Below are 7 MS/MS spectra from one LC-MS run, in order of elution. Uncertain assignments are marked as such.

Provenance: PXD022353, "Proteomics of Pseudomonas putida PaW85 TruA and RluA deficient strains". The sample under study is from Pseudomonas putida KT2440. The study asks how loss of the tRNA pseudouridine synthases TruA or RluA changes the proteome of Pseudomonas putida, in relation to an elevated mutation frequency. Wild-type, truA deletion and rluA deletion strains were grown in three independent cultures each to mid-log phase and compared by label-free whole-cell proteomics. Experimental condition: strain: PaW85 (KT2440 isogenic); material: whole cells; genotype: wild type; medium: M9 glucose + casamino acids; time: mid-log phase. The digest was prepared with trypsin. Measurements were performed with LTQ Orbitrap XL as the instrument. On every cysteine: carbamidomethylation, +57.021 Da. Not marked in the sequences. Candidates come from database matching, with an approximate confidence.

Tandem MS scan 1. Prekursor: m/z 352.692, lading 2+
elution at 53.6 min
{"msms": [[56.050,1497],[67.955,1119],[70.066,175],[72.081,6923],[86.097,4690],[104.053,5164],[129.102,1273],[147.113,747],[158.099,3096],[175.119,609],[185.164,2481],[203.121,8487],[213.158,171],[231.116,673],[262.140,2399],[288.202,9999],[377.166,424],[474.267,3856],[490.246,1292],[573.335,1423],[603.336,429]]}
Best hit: no reliable match

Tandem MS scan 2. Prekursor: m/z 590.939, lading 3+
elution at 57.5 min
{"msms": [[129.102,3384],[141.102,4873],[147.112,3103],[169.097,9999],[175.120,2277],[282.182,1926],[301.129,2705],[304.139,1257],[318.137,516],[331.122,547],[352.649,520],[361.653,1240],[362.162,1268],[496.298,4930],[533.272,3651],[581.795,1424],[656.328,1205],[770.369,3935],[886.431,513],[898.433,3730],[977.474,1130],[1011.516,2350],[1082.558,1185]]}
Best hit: no confident match

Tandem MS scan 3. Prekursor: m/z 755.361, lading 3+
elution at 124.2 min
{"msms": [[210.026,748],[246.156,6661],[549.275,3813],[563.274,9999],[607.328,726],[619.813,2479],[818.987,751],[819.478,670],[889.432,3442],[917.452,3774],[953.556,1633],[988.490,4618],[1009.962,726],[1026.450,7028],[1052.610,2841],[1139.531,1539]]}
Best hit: VRGFVQDDAHIFCTEDQVK
Confidence: 90%
Alternatives: none found
Bonds covered: 5 of 18
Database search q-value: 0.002
Identified fragments: 563.274 b10^2+, 619.813 b11^2+, 917.452 b8, 988.490 b9, 1009.962 b17^2+, 1026.450 y8, 1139.531 y9

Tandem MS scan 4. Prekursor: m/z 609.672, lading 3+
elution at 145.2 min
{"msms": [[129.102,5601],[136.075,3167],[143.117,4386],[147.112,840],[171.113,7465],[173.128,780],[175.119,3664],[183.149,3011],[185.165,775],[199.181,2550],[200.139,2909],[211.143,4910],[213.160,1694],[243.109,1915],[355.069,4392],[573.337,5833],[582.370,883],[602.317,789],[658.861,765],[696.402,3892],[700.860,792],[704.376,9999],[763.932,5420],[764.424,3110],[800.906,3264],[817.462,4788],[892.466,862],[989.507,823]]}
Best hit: no reliable match

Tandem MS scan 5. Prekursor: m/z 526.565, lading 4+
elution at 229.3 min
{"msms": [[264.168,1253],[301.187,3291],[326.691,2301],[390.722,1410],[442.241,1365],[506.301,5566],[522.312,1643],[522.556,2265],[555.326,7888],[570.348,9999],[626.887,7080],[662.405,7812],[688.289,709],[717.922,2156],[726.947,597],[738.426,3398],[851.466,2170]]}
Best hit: none found

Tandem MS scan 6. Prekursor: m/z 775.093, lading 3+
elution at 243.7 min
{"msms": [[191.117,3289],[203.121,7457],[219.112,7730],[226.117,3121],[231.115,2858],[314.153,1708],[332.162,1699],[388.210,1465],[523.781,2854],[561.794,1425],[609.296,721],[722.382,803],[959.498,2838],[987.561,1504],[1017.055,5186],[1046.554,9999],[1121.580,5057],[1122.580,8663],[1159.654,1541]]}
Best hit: unassigned

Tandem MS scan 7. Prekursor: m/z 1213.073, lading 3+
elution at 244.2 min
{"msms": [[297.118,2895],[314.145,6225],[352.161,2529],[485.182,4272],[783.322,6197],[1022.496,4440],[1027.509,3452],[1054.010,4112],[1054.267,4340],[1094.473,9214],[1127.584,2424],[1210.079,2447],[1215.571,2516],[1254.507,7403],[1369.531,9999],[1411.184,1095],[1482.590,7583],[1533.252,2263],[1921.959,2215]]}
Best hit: no peptide assigned